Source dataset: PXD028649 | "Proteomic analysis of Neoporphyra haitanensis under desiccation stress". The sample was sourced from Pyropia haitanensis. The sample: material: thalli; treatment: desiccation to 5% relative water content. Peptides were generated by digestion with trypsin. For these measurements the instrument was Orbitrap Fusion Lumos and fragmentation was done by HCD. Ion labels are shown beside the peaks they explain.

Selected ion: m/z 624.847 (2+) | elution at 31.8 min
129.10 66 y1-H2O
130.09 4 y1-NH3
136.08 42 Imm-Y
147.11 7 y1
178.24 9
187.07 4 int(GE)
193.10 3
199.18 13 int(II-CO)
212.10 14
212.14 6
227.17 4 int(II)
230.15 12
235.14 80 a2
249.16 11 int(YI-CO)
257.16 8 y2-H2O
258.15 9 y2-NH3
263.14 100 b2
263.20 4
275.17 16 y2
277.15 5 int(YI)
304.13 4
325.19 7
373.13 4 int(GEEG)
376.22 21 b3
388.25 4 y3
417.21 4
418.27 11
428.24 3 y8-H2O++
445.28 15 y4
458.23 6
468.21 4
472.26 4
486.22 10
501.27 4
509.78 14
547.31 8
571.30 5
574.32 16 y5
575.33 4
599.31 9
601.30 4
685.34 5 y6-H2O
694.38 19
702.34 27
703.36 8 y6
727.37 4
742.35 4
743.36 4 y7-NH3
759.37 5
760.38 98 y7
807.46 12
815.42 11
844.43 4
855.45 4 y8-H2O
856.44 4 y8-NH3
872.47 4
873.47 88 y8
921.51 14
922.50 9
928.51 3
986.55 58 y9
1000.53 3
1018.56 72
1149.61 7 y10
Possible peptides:
- VYIIGEEGIQK (confidence 99%)
Mods: none | Chemical formula: C57H93N13O18 | Bonds covered: 10 of 10 | Protein match: Uncharacterized protein (I4F81_012578, A0ACC3CJH4) | Observed mass: 1247.679 Da | Residues the ladder does not order: none